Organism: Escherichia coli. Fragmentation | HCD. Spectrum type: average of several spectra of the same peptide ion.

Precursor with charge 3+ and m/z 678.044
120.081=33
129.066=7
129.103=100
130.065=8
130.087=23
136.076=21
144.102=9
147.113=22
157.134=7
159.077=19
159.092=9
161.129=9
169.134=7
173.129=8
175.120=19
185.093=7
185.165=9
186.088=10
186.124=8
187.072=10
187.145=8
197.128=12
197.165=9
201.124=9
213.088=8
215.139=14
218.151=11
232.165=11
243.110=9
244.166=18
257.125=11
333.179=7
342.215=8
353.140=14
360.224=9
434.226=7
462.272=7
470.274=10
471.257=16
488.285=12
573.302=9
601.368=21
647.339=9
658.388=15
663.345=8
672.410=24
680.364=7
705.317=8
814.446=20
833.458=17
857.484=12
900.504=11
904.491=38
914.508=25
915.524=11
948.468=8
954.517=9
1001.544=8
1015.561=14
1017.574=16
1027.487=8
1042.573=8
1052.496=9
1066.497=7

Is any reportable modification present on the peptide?
Yes, list methylation on Q18.

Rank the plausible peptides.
{"KGYINSLGALTGGQALQQ(me)AK": "99%"}

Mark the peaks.
y1-H2O	129.10
y1-NH3	130.09
immonium Y	136.08
y1	147.11
b2	186.12
y2-NH3	201.12
y2	218.15
internal GGQ	243.11
internal GQA	257.13
y3-H2O	342.22
y3	360.22
b4	462.27
y4-H2O	470.27
y4-NH3	471.26
y4	488.29
y5	601.37
b6	663.35
y6	672.41
b8	833.46
y8	857.48
b9	904.49
y9	914.51
y9 iso1	915.52
y10	1015.56
b10	1017.57

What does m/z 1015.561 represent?
That peak, m/z 1015.561, is y10: the last 10 residues (TGGQALQQAK), charge 1+.

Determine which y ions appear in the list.
y1, y2, y3, y4, y5, y6, y8, y9 and y10.

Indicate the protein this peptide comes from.
Isocitrate lyase (aceA, P0A9G6), residues 63 to 82.

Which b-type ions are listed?
b2, b4, b6, b8, b9 and b10.